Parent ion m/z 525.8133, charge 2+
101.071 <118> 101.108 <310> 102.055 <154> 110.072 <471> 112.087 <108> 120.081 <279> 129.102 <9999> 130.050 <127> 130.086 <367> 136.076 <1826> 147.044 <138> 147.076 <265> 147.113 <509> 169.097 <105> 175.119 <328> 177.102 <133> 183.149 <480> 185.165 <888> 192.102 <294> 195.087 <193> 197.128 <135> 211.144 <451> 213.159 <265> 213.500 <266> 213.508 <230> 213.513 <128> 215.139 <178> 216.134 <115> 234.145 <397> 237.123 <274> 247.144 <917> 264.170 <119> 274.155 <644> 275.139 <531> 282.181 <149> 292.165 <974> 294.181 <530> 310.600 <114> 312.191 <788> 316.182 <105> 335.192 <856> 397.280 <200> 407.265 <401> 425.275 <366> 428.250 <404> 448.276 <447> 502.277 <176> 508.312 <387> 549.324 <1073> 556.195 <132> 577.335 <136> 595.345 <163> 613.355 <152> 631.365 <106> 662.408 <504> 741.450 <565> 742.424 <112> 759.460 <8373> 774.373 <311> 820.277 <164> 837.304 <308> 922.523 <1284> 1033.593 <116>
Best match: KYPLTITSK, firm
Modified residues: none
Precursor error: -0.0 ppm
Explained intensity: 78%
Bond coverage: 8 of 8
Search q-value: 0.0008
Measured neutral mass: 1049.612 Da
Order not fixed by the main ion series: none
Peak identities: 129.102 is y1-H2O, 759.460 is y7, 136.076 is immonium Y, 922.523 is y8, 549.324 is y5, 292.165 is b2, 335.192 is y3, 312.191 is internal PLT, 274.155 is b2-H2O, 741.450 is y7-H2O, 275.139 is b2-NH3, 294.181 is internal PLT-H2O, 147.113 is y1, 662.408 is y6, 183.149 is internal PL-CO, 211.144 is internal PL, 448.276 is y4, 234.145 is y2, 130.086 is y1-NH3, 425.275 is internal PLTI, 101.108 is a1, 215.139 is internal LT, 613.355 is internal PLTITS, 197.128 is internal LT-H2O, 264.170 is a2, 216.134 is y2-H2O

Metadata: The sample material stems from Nicotiana benthamiana. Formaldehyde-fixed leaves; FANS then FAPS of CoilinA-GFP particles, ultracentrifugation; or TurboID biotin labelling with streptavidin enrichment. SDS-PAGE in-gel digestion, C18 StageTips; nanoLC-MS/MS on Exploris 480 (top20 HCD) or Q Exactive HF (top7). Experimental condition: material: leaf; extract: streptavidin-enriched biotinylated proteins; treatment: biotin labelling; method: Q Exactive HF, top7; pooled peak list. Protease used: trypsin. Fragments with a clear isotope pattern were recalculated as singly charged ions.